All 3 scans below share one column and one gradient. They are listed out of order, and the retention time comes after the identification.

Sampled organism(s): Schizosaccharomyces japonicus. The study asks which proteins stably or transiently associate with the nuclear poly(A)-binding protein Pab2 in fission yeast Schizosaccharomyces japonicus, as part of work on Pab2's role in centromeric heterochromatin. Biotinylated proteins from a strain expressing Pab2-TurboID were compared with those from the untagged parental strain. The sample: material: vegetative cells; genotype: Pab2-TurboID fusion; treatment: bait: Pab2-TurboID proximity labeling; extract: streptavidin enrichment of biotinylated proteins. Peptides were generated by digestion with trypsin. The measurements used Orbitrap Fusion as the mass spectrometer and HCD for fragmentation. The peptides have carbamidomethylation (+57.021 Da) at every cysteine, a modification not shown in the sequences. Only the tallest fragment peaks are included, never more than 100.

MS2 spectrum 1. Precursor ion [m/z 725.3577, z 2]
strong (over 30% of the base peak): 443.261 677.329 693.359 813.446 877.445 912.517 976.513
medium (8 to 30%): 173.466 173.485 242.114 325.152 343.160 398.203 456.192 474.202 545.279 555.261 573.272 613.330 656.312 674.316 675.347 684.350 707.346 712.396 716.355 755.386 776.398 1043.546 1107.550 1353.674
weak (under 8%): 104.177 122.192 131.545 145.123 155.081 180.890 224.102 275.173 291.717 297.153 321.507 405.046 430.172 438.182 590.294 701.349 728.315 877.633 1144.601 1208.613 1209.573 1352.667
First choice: PGSTMVTVSM[Oxidation]PAGAK - secure, 99%
Peak annotations: 877.445 is y9+, 693.359 is precursor-CH4SO++, 976.513 is y10+, 813.446 is y9-CH4SO+, 677.329 is y7+, 912.517 is y10-CH4SO+, 443.261 is y5+, 573.272 is b6+, 1107.550 is y11+, 474.202 is b5+, 776.398 is y8+, 456.192 is b5-H2O+, 716.355 is precursor-H2O++, 325.152 is b4-H2O+, 613.330 is y7-CH4SO+, 555.261 is b6-H2O+, 674.316 is b7+, 545.279 is y11-H2O++, 242.114 is b3+, 343.160 is b4+, 656.312 is b7-H2O+, 712.396 is y8-CH4SO+, 755.386 is b8-H2O+, 1353.674 is y14+ iso1, 590.294 is y6+, 1352.667 is y14+, 155.081 is b2+, 1208.613 is y12+, 1144.601 is y12-CH4SO+, 224.102 is b3-H2O+, 275.173 is y3+
tR = 24.2 min

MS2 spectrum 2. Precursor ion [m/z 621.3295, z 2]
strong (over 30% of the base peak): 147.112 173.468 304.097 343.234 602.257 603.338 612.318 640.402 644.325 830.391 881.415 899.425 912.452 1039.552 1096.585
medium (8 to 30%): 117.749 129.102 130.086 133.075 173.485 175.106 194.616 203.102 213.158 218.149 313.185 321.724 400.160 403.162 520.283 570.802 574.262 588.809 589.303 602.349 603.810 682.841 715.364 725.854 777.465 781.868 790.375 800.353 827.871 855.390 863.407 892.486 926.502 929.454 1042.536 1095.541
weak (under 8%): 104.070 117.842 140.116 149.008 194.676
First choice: TTFDHPTVPVK - secure, 99%
Peak annotations: 899.425 is b8+, 640.402 is y6+, 612.318 is precursor-H2O++, 343.234 is y3+, 602.257 is b5+, 147.112 is y1+, 881.415 is b8-H2O+, 1039.552 is y9+, 1095.541 is b10+, 777.465 is y7+, 520.283 is y9++, 574.262 is a5+, 570.802 is y10++, 892.486 is y8+, 129.102 is y1-H2O+, 130.086 is y1-NH3+, 800.353 is b7+, 203.102 is b2+, 400.160 is internal FDH, 175.106 is a2+
tR = 26.1 min

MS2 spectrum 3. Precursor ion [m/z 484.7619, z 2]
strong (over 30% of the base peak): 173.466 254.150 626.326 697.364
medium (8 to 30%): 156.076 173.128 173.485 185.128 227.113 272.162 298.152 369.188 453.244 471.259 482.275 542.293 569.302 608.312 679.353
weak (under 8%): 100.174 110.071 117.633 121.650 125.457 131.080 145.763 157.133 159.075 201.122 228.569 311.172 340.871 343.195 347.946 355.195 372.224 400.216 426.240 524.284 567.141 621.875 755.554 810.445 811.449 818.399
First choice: ASIAGSIAAAH - secure, 99%
Peak annotations: 697.364 is y8+, 626.326 is y7+, 254.150 is b3-H2O+, 156.076 is y1+, 369.188 is y4+, 227.113 is y2+, 569.302 is y6+, 482.275 is y5+, 272.162 is b3+, 298.152 is y3+, 679.353 is y8-H2O+, 608.312 is y7-H2O+, 185.128 is internal IA, 173.128 is internal SI-CO, 201.122 is internal SI, 810.445 is y9+, 159.075 is b2+, 372.224 is a5+, 157.133 is internal IA-CO, 131.080 is a2+, 343.195 is b4+, 400.216 is b5+, 110.071 is imm. H
tR = 27.1 min